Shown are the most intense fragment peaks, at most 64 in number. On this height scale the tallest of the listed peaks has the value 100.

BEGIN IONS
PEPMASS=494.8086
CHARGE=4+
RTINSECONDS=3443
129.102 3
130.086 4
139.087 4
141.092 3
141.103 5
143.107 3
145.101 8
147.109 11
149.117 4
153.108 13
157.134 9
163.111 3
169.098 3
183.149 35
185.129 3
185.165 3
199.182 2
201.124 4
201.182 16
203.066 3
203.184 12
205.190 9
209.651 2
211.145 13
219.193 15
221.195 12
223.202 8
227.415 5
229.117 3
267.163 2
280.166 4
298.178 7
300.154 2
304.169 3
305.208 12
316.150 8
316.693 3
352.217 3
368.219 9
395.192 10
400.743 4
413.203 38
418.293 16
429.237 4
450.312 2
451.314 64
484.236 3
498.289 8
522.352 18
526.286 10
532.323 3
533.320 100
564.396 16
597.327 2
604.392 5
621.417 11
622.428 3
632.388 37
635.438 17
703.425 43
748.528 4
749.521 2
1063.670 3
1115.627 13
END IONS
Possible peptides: {"(itraq8)-LDVAPISDIIAIK(itraq8)": "99%"}
Modifications: an iTRAQ 8-plex tag on the N-terminus and an iTRAQ 8-plex tag on K13; Molecular formula: C77[13C]14H158N20[15N]2O25; Share of listed intensity explained: 63%; Bonds covered: 10 of 12; Neutral mass: 1975.205 Da; Residues whose order the peaks leave open: P5-I6, S7-D8
Labelled peaks: internal IA-CO (157.134) | internal PI-CO (183.149) | internal IA (185.129) | internal IS (201.124) | internal SD (203.066) | internal PI (211.145) | internal DI (229.117) | internal ISD (316.150) | internal PISD (413.203) | b1 (418.293) | y1 (451.314) | internal PISDI (526.286) | y7++ (532.323) | b2 (533.320) | y2 (564.396) | a3 (604.392) | b3 (632.388) | y3 (635.438) | b4 (703.425) | y4 (748.528) | y7 (1063.670) | b8 (1115.627)

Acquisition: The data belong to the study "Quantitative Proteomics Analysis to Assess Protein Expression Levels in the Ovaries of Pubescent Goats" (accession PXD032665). Species sampled: Capra hircus. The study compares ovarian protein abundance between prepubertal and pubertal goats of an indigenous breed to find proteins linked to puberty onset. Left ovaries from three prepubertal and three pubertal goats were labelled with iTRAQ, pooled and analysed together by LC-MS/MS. Recorded for this sample: strain: Anhui white goat; material: ovary; itraq mix: prepubertal and pubertal ovaries. Protease for the digest: trypsin. For these measurements the instrument was Q Exactive HF.